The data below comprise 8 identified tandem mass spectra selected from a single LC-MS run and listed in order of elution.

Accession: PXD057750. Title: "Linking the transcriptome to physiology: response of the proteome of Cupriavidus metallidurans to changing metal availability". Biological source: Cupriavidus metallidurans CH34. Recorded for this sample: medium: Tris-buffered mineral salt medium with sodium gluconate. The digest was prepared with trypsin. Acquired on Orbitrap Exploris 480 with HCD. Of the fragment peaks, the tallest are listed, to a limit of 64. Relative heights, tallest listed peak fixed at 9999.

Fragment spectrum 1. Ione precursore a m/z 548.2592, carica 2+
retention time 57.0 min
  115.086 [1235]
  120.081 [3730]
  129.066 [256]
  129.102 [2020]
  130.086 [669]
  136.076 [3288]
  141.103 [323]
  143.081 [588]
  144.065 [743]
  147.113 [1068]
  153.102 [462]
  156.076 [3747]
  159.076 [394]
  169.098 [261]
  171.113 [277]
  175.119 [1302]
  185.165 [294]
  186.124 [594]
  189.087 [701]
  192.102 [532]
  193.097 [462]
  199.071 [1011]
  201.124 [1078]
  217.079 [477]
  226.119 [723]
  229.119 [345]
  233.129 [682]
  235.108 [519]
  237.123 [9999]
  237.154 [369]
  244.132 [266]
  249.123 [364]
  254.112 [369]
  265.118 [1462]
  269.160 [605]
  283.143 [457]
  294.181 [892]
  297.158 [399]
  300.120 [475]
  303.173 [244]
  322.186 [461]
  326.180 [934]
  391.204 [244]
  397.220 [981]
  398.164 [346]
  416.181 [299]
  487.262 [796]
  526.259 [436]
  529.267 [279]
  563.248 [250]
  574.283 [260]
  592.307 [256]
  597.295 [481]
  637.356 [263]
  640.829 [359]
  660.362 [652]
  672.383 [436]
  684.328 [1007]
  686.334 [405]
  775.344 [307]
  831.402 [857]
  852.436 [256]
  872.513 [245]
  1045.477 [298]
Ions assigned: 156.076 is y1; 269.160 is y2; 326.180 is y3; 397.220 is y4; 526.259 is y5; 597.295 is y6; 684.328 is y7; 831.402 is y8; 265.118 is b2; 237.123 is a2; 129.066 is AG internal; 159.076 is SA internal; 171.113 is GL internal; 235.108 is FS internal; 120.081 is imm(F); 136.076 is imm(Y)
Candidate sequences:
1) TYFSAEAGLH [99%]
Calculated monoisotopic mass: 1094.5033 Da
Error: +0.5 ppm
Bond coverage: 8 of 9

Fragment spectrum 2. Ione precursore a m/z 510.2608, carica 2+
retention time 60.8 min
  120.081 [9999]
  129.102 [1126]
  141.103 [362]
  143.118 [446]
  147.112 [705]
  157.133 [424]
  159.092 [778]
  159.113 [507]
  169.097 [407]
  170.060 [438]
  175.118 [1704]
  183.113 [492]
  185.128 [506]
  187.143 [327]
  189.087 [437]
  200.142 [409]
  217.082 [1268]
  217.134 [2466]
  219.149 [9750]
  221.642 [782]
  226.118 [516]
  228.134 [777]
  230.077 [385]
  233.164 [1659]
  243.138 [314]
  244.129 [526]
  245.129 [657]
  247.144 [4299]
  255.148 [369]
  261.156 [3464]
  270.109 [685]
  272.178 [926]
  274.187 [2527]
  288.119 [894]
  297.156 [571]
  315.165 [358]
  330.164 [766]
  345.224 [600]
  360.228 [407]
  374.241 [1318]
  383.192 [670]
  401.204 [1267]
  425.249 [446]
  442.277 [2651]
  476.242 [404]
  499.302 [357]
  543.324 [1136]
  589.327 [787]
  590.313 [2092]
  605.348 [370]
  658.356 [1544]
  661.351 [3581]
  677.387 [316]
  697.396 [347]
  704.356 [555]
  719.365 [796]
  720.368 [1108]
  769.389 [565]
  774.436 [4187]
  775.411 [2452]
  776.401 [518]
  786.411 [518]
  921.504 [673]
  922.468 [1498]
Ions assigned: 175.118 is y1; 274.187 is y2; 476.242 is y4; 589.327 is y5; 704.356 is y6; 922.468 is y8; 245.129 is b2; 217.134 is a2; 120.081 is imm(F)
Candidate sequences:
1) PFADLSDVR [99%]
Calculated monoisotopic mass: 1018.5084 Da
Error: -1.3 ppm
Bond coverage: 7 of 8
Probably co-isolated: VFLASEINK (2+), giving 147.112 is y1; 247.144 is b2; 261.156 is y2; 360.228 is b3; 374.241 is y3; 590.313 is y5; 661.351 is y6; 774.436 is y7; 921.504 is y8

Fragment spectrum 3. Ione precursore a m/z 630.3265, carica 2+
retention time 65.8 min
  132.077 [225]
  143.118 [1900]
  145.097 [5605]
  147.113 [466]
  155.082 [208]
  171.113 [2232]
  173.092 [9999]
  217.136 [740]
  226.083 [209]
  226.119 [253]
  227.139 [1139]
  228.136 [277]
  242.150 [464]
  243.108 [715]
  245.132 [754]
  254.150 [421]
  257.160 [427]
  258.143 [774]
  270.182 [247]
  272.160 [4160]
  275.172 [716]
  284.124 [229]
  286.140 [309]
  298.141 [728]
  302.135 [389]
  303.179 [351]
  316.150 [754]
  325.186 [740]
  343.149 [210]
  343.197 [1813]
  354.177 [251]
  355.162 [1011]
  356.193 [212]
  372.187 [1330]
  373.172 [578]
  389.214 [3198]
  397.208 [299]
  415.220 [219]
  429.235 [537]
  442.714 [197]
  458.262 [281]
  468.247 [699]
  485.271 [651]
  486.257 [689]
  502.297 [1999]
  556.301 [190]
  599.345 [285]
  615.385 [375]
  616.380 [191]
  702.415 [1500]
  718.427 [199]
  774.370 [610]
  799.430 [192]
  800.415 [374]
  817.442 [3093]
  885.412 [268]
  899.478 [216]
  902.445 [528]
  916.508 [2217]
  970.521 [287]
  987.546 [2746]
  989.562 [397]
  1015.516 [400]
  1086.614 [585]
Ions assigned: 303.179 is y3; 774.370 is y8; 902.445 is y9; 1015.516 is y10; 245.132 is b2; 885.412 is y9-NH3; 442.714 is y9-H2O^2; 556.301 is y11-NH3^2; 217.136 is a2
Candidate sequences:
1) MLLQGGELDGAR [90%]
Calculated monoisotopic mass: 1258.6340 Da
Error: +3.6 ppm
Bond coverage: 4 of 11
Probably co-isolated: TAVAVDSIINQK (2+), giving 147.113 is y1; 173.092 is b2; 272.160 is b3; 275.172 is y2; 343.197 is b4; 389.214 is y3; 502.297 is y4; 615.385 is y5; 702.415 is y6; 817.442 is y7; 916.508 is y8; 987.546 is y9; 1086.614 is y10

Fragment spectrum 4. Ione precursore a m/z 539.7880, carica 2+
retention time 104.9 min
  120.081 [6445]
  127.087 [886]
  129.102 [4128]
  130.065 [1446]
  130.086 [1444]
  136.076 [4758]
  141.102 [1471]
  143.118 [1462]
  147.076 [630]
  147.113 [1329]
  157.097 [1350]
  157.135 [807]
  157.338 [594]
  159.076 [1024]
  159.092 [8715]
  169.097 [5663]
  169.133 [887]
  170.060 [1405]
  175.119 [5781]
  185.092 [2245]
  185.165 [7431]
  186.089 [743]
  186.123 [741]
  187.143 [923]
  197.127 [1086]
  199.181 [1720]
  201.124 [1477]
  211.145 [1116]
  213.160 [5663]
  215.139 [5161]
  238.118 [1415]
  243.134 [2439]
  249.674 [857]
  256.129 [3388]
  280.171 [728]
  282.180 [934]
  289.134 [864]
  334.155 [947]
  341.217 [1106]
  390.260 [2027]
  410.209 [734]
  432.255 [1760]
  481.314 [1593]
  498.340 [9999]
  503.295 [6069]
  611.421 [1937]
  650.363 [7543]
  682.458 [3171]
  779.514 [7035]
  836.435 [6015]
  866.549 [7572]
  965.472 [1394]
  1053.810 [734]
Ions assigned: 175.119 is y1; 432.255 is y4; 503.295 is y5; 650.363 is y6; 836.435 is y7; 965.472 is y8; 243.134 is b2; 410.209 is y7-NH3^2; 215.139 is a2; 120.081 is imm(F); 159.092 is imm(W)
Candidate sequences:
1) LEWFASLGR [99%]
Calculated monoisotopic mass: 1077.5607 Da
Error: +0.7 ppm
Bond coverage: 6 of 8
Probably co-isolated: VLSPAIPILR (2+), giving 213.160 is b2; 498.340 is y4; 611.421 is y5; 682.458 is y6; 779.514 is y7; 866.549 is y8

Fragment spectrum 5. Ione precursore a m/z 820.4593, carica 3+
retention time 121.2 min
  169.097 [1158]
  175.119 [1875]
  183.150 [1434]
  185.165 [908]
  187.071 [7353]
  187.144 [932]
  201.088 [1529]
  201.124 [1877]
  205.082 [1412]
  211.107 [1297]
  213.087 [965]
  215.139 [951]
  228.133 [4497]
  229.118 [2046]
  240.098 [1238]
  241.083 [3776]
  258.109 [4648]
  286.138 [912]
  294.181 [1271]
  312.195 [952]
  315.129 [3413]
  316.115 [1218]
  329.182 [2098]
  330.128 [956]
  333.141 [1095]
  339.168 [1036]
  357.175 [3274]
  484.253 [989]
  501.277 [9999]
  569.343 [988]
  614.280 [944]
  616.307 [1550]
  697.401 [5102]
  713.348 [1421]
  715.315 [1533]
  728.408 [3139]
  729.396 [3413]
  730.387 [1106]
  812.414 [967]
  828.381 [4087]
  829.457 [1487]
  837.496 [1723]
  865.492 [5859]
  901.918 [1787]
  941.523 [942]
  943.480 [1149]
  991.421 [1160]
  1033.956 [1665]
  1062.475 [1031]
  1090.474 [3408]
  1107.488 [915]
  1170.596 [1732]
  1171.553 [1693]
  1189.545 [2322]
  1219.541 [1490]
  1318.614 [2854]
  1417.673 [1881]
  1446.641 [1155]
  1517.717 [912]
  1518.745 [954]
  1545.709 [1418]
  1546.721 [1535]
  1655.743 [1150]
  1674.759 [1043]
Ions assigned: 175.119 is y1; 501.277 is y4; 616.307 is y5; 729.396 is y6; 569.343 is b5; 697.401 is b6; 865.492 is b8; 484.253 is y4-NH3; 837.496 is a8; 294.181 is PIT-H2O internal; 312.195 is PIT internal; 329.182 is TLN internal
Candidate sequences:
1) RVELAQPAPITLNDLVIDPQTR [90%]
Calculated monoisotopic mass: 2458.3544 Da
Error: +0.7 ppm
Bond coverage: 7 of 21

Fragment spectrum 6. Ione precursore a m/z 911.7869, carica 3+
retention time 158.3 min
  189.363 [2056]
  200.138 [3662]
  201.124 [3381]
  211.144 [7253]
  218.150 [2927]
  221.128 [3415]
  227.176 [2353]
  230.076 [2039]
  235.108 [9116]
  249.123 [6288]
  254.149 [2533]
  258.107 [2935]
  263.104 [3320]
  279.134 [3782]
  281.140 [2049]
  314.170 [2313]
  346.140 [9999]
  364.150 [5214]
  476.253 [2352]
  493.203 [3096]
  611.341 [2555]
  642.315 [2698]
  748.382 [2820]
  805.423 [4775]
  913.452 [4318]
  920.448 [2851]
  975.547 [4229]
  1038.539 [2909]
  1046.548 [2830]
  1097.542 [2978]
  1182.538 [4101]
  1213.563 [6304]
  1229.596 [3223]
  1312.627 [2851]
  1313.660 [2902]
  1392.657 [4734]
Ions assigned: 805.423 is y7; 920.448 is y8; 1182.538 is y10; 1392.657 is y12; 642.315 is b5; 1097.542 is b10
Candidate sequences:
1) EYVLHPGAVMMIPLFDDGTVLMER [90%]
Calculated monoisotopic mass: 2732.3376 Da
Error: +0.5 ppm
Bond coverage: 6 of 23

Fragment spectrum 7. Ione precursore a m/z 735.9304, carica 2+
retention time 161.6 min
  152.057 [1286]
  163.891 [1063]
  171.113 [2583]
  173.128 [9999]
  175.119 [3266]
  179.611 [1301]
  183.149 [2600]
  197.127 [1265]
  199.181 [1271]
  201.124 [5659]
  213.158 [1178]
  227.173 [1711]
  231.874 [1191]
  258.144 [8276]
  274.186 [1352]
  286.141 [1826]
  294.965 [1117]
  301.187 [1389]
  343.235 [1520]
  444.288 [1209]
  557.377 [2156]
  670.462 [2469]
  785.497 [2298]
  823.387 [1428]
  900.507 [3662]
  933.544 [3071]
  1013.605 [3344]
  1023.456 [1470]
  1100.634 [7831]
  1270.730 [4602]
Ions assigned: 175.119 is y1; 274.186 is y2; 444.288 is y4; 557.377 is y5; 670.462 is y6; 785.497 is y7; 900.507 is y8; 1013.605 is y9; 1100.634 is y10; 1270.730 is y12; 201.124 is b2; 258.144 is b3; 173.128 is a2; 171.113 is LG internal; 199.181 is LL-CO internal; 227.173 is LL internal
Candidate sequences:
1) SLGLSLDDLLAVVR [99%]
Calculated monoisotopic mass: 1469.8453 Da
Error: +0.6 ppm
Bond coverage: 11 of 13

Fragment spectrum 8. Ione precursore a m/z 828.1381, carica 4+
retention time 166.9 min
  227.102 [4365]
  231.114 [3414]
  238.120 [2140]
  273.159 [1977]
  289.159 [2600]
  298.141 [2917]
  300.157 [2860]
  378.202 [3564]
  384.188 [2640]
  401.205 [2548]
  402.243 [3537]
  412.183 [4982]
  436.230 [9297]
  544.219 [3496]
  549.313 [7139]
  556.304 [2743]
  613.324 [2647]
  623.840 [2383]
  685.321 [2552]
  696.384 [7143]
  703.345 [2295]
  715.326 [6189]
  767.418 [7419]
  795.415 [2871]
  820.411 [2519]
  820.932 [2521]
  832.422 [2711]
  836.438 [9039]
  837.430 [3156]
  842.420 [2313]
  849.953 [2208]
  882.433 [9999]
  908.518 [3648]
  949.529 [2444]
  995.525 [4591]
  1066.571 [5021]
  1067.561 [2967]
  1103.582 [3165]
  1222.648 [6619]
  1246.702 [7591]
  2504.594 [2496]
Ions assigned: 289.159 is y3; 436.230 is y4; 549.313 is y5; 696.384 is y6; 767.418 is y7; 882.433 is y8; 995.525 is y9; 1066.571 is y10; 1222.648 is y12; 703.345 is b7; 231.114 is b2-H2O; 685.321 is b7-H2O; 300.157 is AID internal; 384.188 is PASQ internal; 544.219 is PASQC[+57.0215] internal
Candidate sequences:
1) FTAPASQC[+57.0215]PSIDDNWDNPAGVAIDAFIFGGR [90%]
Calculated monoisotopic mass: 3308.5197 Da
Error: +1.1 ppm
Bond coverage: 10 of 30